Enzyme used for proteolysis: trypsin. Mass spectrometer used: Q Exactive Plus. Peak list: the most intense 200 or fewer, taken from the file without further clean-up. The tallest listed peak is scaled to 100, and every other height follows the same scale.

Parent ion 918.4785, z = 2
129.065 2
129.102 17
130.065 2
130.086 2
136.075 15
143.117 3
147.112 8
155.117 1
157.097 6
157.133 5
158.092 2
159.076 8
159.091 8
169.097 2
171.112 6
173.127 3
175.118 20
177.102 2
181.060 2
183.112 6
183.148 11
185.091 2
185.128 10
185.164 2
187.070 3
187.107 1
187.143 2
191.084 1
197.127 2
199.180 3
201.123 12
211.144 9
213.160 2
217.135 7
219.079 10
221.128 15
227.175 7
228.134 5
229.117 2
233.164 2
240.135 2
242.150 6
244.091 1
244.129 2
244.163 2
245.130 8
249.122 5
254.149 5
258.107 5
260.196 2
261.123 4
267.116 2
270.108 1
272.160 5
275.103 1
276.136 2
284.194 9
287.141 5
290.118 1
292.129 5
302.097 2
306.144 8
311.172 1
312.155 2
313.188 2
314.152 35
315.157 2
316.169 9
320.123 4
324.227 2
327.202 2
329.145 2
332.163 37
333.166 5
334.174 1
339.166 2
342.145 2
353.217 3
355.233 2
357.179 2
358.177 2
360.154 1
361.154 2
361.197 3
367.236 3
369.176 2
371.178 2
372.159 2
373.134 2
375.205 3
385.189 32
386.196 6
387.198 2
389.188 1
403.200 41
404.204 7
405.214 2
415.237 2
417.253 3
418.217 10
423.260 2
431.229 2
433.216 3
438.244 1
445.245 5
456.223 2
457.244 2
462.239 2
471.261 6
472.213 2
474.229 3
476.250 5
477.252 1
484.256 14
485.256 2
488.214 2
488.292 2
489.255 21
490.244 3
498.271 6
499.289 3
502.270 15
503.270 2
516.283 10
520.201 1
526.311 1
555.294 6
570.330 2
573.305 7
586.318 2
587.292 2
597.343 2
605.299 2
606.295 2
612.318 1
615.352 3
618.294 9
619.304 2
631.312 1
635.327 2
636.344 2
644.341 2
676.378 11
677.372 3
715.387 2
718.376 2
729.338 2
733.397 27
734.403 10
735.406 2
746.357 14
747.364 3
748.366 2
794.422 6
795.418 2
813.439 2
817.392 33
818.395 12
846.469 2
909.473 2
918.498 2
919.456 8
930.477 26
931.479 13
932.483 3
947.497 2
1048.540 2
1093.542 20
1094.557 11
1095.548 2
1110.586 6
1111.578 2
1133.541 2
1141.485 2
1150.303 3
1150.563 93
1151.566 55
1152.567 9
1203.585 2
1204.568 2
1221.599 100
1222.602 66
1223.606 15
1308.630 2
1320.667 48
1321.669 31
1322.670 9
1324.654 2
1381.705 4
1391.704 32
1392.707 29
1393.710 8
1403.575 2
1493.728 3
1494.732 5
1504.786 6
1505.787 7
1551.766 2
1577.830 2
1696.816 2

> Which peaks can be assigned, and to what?
- y11, 1221.599
- y10, 1150.563
- y11 isotope, 1222.602
- y10 isotope, 1151.566
- y12, 1320.667
- int SMLA, 403.200
- b3, 332.163
- b3-H2O, 314.152
- y7, 817.392
- y13, 1391.704
- y12 isotope, 1321.669
- y13 isotope, 1392.707
- y8, 930.477
- y4, 489.255
- y9, 1093.542
- y1, 175.118
- y11 2nd isotope, 1223.606
- Imm-Y, 136.075
- y6, 746.357
- y8 isotope, 931.479
- b2, 201.123
- y7 isotope, 818.395
- y3, 418.217
- int SM, 219.079
- b5, 516.283
- int LA, 185.128
- y10 2nd isotope, 1152.567
- int MLA, 316.169
- int LAV, 284.194
- y5, 618.294
- y12 2nd isotope, 1322.670
- Imm-W, 159.091
- y13 2nd isotope, 1393.710
- int ML, 245.130
- y14 isotope, 1505.787
- int ML-CO, 217.135
- int SMLA isotope, 404.204
- b5-H2O, 498.271
- int AV, 171.112
- int AVA, 242.150
- b2-H2O, 183.112
- y14, 1504.786
- int YLAQ, 476.250
- int VAG, 228.134
- b3 isotope, 333.166
- b4, 445.245
- int AGY, 292.129
- int QE, 258.107
- int LA-CO, 157.133
- y6 isotope, 747.364
- a2, 173.127
- int AV-CO, 143.117
- a4, 417.253
- y8 2nd isotope, 932.483
- y2, 361.197
- b6, 615.352
- int AGYL, 405.214
- b3-H2O isotope, 315.157
- y11-NH3, 1204.568
- int AQE, 329.145
- y10-NH3, 1133.541
- a5, 488.292
- int LAVA, 355.233
- y6 2nd isotope, 748.366
- b6-H2O, 597.343
- y11-H2O, 1203.585
- y1-NH3, 158.092
- int AG, 129.065
- int LAQ, 313.188
- precursor-H2O^2+, 909.473
- int MLAV, 415.237
- int YLAQ isotope, 477.252
- int GYL, 334.174
- int SM-CO, 191.084

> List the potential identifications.
ISMLAVAGYLAQEAGWR (prob. 99%)

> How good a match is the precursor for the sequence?
Calculated m/z 918.4773 implies an error of +1.3 ppm.

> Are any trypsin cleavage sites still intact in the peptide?
It has none.

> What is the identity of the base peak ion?
The peak at m/z 1221.599 comes from y11, that is, the last 11 residues (AGYLAQEAGWR), charge 1+.

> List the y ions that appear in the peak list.
y1, y2, y3, y4, y5, y6, y7, y8, y9, y10, y11, y12, y13 and y14.